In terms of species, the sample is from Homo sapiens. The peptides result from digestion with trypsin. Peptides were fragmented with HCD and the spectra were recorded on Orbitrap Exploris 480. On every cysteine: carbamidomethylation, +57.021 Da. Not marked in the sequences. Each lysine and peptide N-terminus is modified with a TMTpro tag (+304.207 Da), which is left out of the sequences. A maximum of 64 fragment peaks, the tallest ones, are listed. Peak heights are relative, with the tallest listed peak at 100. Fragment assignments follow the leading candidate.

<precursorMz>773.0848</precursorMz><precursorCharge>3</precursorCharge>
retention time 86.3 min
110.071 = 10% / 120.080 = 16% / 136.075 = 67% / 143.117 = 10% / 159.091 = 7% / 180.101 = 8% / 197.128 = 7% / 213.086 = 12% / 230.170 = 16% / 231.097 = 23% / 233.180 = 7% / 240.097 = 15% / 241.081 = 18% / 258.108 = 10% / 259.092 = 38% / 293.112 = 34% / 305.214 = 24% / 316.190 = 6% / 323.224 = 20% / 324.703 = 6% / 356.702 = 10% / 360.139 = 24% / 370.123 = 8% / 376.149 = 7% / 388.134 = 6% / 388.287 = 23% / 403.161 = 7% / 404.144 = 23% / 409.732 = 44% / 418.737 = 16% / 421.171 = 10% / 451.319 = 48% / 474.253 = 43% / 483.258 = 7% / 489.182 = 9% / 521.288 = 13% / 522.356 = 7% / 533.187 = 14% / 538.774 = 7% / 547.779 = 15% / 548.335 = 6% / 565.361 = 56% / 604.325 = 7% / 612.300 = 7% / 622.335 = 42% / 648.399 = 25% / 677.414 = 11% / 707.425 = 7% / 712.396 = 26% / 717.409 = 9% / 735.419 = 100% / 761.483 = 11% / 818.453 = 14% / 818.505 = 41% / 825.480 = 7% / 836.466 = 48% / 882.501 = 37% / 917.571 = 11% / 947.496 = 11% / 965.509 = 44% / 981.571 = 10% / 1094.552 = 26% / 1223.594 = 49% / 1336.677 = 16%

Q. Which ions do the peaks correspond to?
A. y1 451.32; y2 565.36; y3 712.40; y3 2+ 356.70; y4 825.48; y5 882.50; y6 981.57; b2 521.29; b3 622.34; b4 735.42; b5 836.47; b6 965.51; b7 1094.55; b8 1223.59; b9 1336.68; y2-NH3 548.34; y3-CH4SO 648.40; y3-CH4SO 2+ 324.70; y4-CH4SO 761.48; y5-CH4SO 818.51; y6-CH4SO 917.57; b3-H2O 604.33; b4-H2O 717.41; b5-H2O 818.45; b6-H2O 947.50; a4 707.43; internal ET-H2O 213.09; internal ET 231.10; internal EE-H2O 241.08; internal EE 259.09; internal TEE 360.14; internal EEE-H2O 370.12; internal EEE 388.13; internal TEEE 489.18; whole tag 305.21

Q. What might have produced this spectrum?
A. SETITEEELVGLM[+15.9949]NK
Match probability: 99%

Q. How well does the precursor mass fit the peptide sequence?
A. m/z calculated: 773.0866. Resulting error: -2.3 ppm.

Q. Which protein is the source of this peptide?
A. Carbonyl reductase [NADPH] 1 (CBR1, P16152), residues 160 to 174.

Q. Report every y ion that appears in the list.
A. y1, y2, y3, y4, y5 and y6.

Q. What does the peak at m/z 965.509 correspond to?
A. The ion observed at m/z 965.509 is b6. It represents the first 6 residues (SETITE), charge 1+.